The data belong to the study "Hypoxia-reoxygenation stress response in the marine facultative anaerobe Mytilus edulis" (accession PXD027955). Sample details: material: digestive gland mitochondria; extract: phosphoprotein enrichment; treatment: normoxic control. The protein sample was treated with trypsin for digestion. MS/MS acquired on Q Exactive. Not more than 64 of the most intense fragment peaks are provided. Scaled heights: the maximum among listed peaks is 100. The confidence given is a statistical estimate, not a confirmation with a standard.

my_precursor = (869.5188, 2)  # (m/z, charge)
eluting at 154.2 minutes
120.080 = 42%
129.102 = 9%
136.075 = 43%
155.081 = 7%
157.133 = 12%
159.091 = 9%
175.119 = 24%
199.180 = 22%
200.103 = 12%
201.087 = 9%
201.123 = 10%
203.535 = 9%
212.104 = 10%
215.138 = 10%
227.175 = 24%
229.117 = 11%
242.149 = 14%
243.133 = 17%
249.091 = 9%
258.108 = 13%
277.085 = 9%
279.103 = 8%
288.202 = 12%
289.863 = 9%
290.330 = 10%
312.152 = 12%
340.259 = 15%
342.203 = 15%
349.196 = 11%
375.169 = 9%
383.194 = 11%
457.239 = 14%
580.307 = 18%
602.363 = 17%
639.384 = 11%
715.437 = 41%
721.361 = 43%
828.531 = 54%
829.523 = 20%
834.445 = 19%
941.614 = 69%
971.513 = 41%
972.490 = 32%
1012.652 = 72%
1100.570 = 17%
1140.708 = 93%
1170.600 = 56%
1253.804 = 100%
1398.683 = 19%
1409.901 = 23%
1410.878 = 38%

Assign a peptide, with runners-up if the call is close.
AGAEGVLQAILLSLGGLR
Confidence in the match: 0.99

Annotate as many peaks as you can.
y1 = 175.119; y2 = 288.202; y6 = 602.363; y7 = 715.437; y8 = 828.531; y9 = 941.614; y10 = 1012.652; y11 = 1140.708; y12 = 1253.804; y14 = 1409.901; b3 = 200.103; b7-H2O = 580.307; int. IL-CO = 199.180; int. AE = 201.087; int. LS = 201.123; int. IL = 227.175; int. LQ = 242.149; int. GAE = 258.108; int. ILL = 340.259

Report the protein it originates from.
Uncharacterized protein (MEDL_27645, A0A8S3S463), residues 518 to 535; number of other genes with the same peptide: 2.

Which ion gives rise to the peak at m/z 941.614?
m/z 941.614 is due to y9, that is, the last 9 residues (ILLSLGGLR), charge 1+.